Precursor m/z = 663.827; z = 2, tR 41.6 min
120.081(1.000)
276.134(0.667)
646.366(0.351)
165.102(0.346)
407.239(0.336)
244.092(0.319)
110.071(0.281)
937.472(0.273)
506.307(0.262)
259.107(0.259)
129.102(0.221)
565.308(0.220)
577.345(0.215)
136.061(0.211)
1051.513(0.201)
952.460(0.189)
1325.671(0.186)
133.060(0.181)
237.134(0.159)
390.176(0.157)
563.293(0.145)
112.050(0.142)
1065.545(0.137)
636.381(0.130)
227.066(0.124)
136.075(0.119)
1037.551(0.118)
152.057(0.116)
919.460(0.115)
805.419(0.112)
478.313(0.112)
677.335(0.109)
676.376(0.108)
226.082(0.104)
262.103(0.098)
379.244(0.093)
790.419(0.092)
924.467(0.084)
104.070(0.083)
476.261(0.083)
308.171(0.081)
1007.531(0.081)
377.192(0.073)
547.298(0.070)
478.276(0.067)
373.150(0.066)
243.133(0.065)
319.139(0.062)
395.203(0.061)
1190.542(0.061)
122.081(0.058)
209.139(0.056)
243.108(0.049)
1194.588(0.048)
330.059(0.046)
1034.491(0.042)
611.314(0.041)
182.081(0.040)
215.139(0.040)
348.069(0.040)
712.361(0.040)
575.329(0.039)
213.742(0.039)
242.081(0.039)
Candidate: FQNPQTHVIEN
Probability: 99%
Modifications: none | Theoretical neutral mass: 1325.6364 Da | Cleavages seen: 7 of 10 | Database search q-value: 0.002 | Protein match: Cytochrome b-c1 complex subunit 2, mitochondrial (UQCRC2, P22695)
What each peak is:
120.081(1.000) = immonium F
276.134(0.667) = b2
646.366(0.351) = ?
165.102(0.346) = ?
407.239(0.336) = ?
244.092(0.319) = y2-H2O
110.071(0.281) = immonium H
937.472(0.273) = y8
506.307(0.262) = ?
259.107(0.259) = b2-NH3
129.102(0.221) = ?
565.308(0.220) = ?
577.345(0.215) = ?
136.061(0.211) = ?
1051.513(0.201) = y9
952.460(0.189) = b8
1325.671(0.186) = ?
133.060(0.181) = y1
237.134(0.159) = internal-HV
390.176(0.157) = b3
563.293(0.145) = internal-PQTHV
112.050(0.142) = ?
1065.545(0.137) = b9
636.381(0.130) = ?
227.066(0.124) = ?
136.075(0.119) = ?
1037.551(0.118) = a9
152.057(0.116) = ?
919.460(0.115) = y8-H2O
805.419(0.112) = ?
478.313(0.112) = ?
677.335(0.109) = ?
676.376(0.108) = internal-PQTHVI
226.082(0.104) = ?
262.103(0.098) = y2
379.244(0.093) = ?
790.419(0.092) = ?
924.467(0.084) = a8
104.070(0.083) = ?
476.261(0.083) = ?
308.171(0.081) = ?
1007.531(0.081) = ?
377.192(0.073) = ?
547.298(0.070) = ?
478.276(0.067) = ?
373.150(0.066) = b3-NH3
243.133(0.065) = internal-IE
319.139(0.062) = ?
395.203(0.061) = ?
1190.542(0.061) = ?
122.081(0.058) = ?
209.139(0.056) = internal-HV-CO
243.108(0.049) = internal-QN
1194.588(0.048) = b10
330.059(0.046) = ?
1034.491(0.042) = y9-NH3
611.314(0.041) = y5
182.081(0.040) = ?
215.139(0.040) = internal-IE-CO
348.069(0.040) = ?
712.361(0.040) = y6
575.329(0.039) = ?
213.742(0.039) = ?
242.081(0.039) = ?

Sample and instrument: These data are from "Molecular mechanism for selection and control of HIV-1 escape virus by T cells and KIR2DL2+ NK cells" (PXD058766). Species listed for the study: Homo sapiens and Human immunodeficiency virus 1. The sample: strain: CD4.221-C*12:02; material: B lymphoblastoid cells; treatment: HIV-1 NL4-3 infection; genotype: virus wild type; time: 3 days post infection; extract: HLA class I peptides (W6/32 immunoprecipitation); fraction: odd fraction pool. The experiment did not involve protease digestion of the sample. Recorded on Q Exactive HF.